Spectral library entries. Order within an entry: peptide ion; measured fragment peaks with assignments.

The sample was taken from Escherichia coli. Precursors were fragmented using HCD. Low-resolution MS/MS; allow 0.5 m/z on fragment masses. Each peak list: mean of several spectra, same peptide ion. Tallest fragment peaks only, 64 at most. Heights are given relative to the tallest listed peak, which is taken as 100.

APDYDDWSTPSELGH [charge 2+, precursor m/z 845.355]
- (136.16, 12) imm(Y)
- (141.18, 12) a2
- (156.04, 41) y1
- (169.15, 15) b2
- (175.16, 14)
- (184.90, 10)
- (213.09, 84) y2
- (253.07, 18)
- (284.08, 17) b3
- (290.16, 11)
- (296.14, 12)
- (326.37, 13)
- (352.17, 10)
- (398.96, 12)
- (414.92, 10)
- (439.42, 12)
- (447.09, 11) b4
- (484.22, 10)
- (491.02, 15)
- (545.14, 10)
- (562.22, 14) b5
- (585.36, 17)
- (598.38, 12)
- (606.28, 17)
- (614.24, 11)
- (621.22, 14)
- (630.80, 12)
- (639.27, 100) y6
- (640.08, 11) y6 iso1
- (677.26, 25) b6
- (695.16, 16)
- (740.33, 21) y7
- (741.28, 20)
- (753.45, 13)
- (756.57, 10)
- (781.37, 11)
- (801.10, 13)
- (809.68, 32) y14 2+
- (810.53, 11)
- (812.59, 20)
- (813.75, 10)
- (817.29, 15)
- (819.67, 11)
- (823.44, 11)
- (827.39, 82) y8
- (828.37, 13) y8 iso1
- (835.50, 24)
- (836.25, 19)
- (837.37, 16)
- (838.59, 10)
- (840.59, 14)
- (847.49, 12)
- (863.43, 14) b7
- (908.47, 12)
- (926.54, 11)
- (971.55, 10)
- (1005.42, 25)
- (1013.54, 45) y9
- (1015.36, 10)
- (1092.44, 22)
- (1128.47, 22) y10
- (1243.52, 21) y11
- (1406.66, 14) y12
- (1521.72, 14) y13
Reliability: 99%

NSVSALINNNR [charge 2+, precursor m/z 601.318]
- (200.23, 11)
- (202.07, 8) b2
- (227.16, 7)
- (228.18, 18)
- (246.28, 6)
- (255.08, 12)
- (271.18, 9) y2-H2O
- (273.18, 32) a3
- (282.27, 7)
- (283.18, 15) b3-H2O
- (284.14, 9)
- (289.22, 13) y2
- (299.13, 7)
- (301.16, 13) b3
- (313.28, 6)
- (327.16, 12)
- (340.21, 6)
- (341.18, 6)
- (353.26, 7)
- (358.28, 31)
- (360.22, 7) a4
- (368.18, 14)
- (370.27, 13) b4-H2O
- (371.26, 8)
- (386.24, 20) y3-NH3
- (388.21, 8) b4
- (399.41, 7)
- (412.24, 5)
- (439.28, 6)
- (440.38, 5)
- (442.22, 7) b5-NH3
- (456.37, 6)
- (457.31, 9)
- (459.17, 6) b5
- (467.48, 7)
- (484.64, 5)
- (504.33, 23)
- (517.35, 13) y4
- (520.37, 5)
- (570.54, 8)
- (572.43, 5) b6
- (582.91, 5)
- (586.90, 5)
- (591.98, 8)
- (605.39, 38)
- (630.38, 23) y5
- (718.38, 71)
- (743.52, 15) y6
- (744.58, 9) y6 iso1
- (802.42, 8)
- (805.45, 7)
- (806.43, 12)
- (814.47, 15) y7
- (817.56, 100)
- (818.49, 7)
- (901.52, 58) y8
- (902.55, 21) y8 iso1
- (930.63, 14)
- (974.53, 13)
- (975.63, 7)
- (987.60, 6)
- (1000.64, 20) y9
- (1001.73, 7) y9 iso1
- (1044.68, 28)
Reliability: 99%